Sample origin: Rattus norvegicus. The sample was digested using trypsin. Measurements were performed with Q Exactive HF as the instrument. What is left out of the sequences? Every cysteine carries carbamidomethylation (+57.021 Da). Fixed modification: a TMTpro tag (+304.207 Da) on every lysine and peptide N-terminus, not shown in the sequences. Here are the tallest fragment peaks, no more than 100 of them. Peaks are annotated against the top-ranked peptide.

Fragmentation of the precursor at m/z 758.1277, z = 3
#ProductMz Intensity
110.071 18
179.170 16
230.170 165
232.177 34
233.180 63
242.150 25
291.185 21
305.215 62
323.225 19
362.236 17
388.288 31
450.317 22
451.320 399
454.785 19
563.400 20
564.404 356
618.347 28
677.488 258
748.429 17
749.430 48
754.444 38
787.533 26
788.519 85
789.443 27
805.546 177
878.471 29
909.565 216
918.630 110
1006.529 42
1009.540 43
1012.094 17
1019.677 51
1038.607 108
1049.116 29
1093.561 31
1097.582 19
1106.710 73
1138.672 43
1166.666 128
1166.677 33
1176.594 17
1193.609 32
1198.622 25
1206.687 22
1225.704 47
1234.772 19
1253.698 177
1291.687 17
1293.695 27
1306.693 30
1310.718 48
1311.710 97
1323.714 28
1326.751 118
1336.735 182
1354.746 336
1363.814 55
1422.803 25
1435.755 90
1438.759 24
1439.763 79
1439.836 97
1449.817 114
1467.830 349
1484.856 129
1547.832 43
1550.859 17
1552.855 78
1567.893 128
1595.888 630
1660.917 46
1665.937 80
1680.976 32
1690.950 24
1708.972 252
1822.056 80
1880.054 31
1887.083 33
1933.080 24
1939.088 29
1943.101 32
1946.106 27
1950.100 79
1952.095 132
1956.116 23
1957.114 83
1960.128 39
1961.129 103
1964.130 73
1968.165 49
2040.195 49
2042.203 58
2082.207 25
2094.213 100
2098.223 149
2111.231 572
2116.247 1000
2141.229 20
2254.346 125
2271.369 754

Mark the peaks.
451.320 y1 +K; 564.404 y2 +L; 677.488 y3 +L; 805.546 y4 +Q; 918.630 y5 +L; 1019.677 y6 +T; 1106.710 y7 +S; 1234.772 y8 +Q; 1363.814 y9 +E; 362.236 b1 +G; 909.565 b3 +KD; 1038.607 b4 +E; 1166.666 b5 +Q; 1253.698 b6 +S; 1354.746 b7 +T; 1467.830 b8 +L; 1595.888 b9 +Q; 1708.972 b10 +L; 1822.056 b11 +L; 787.533 y4-H2O; 788.519 y4-NH3; 618.347 b6-H2O++; 1336.735 b7-H2O; 1449.817 b8-H2O; 789.443 b9-H2O++; 1690.950 b10-H2O; 1138.672 a5; 1225.704 a6; 1326.751 a7; 1439.836 a8; 1567.893 a9; 1680.976 a10; 242.150 internal-LQ; 305.215 intact tag

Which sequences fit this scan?
GKDEQSTLQLLK
Match confidence: 0.99

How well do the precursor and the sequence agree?
Calculation gives m/z 758.1279, hence an error of -0.3 ppm.